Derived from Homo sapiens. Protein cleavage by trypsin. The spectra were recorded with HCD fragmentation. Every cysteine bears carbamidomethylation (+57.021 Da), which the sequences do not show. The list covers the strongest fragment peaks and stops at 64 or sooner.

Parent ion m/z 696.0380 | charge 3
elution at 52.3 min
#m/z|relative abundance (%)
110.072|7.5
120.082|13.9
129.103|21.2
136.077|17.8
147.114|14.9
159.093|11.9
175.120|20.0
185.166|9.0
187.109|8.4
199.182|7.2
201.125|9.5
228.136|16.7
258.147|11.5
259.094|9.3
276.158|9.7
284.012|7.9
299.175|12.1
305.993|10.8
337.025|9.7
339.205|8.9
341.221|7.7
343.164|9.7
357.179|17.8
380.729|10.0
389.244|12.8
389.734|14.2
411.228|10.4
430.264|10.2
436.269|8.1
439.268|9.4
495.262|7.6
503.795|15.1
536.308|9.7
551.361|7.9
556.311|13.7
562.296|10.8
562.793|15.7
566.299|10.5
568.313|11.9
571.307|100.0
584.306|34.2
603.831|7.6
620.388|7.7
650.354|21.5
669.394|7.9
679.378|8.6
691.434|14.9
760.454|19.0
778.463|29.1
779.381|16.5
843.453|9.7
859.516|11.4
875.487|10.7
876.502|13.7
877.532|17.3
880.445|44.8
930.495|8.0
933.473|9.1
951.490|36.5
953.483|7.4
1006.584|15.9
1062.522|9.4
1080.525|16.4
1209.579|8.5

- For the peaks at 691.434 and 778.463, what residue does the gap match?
  The step is 87.029; serine (S) has residue mass 87.032 and matches it.

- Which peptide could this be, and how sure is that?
  KAHVLAASVEQ[+0.9840]ATENFLEK [99%]

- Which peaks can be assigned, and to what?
  147.114  y_1
276.158  y_2
389.244  y_3
536.308  y_4
650.354  y_5
880.445  y_7
951.490  y_8
1080.525  y_9
1209.579  y_10
436.269  b_4
620.388  b_6
691.434  b_7
778.463  b_8
389.734  b_8(2+)
877.532  b_9
439.268  b_9(2+)
1006.584  b_10
503.795  b_10(2+)
568.313  b_11(2+)
603.831  b_12(2+)
129.103  y_1-H2O
258.147  y_2-H2O
933.473  y_8-H2O
1062.522  y_9-H2O
760.454  b_8-H2O
380.729  b_8-H2O(2+)
859.516  b_9-H2O
430.264  b_9-H2O(2+)
187.109  internal-SV
259.094  internal-EQ[+0.9840]
110.072  Imm-H
120.082  Imm-F